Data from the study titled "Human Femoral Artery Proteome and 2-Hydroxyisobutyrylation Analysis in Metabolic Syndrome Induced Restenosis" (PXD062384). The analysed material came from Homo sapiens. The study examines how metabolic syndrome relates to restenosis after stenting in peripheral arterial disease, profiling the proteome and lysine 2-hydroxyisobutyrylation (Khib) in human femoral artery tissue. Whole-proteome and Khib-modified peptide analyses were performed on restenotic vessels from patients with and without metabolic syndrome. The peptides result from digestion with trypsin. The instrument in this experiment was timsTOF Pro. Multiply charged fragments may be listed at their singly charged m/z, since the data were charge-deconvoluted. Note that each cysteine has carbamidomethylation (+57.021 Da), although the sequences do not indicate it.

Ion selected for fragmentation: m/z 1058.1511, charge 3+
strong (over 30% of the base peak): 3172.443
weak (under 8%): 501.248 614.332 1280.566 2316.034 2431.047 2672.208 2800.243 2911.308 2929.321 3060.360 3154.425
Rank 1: LMQQLQDLEECREELDTDEYEETKK
Assignment confidence: 60%
Could also be: something unlisted [40%]
Neutral mass: 3171.431 Da
Fragment assignments: [(3172.44, "precursor"), (2672.21, "y21"), (2911.31, "y23-NH3"), (2431.05, "y19"), (2800.24, "y22"), (501.25, "b4"), (2316.03, "y18"), (614.33, "b5")]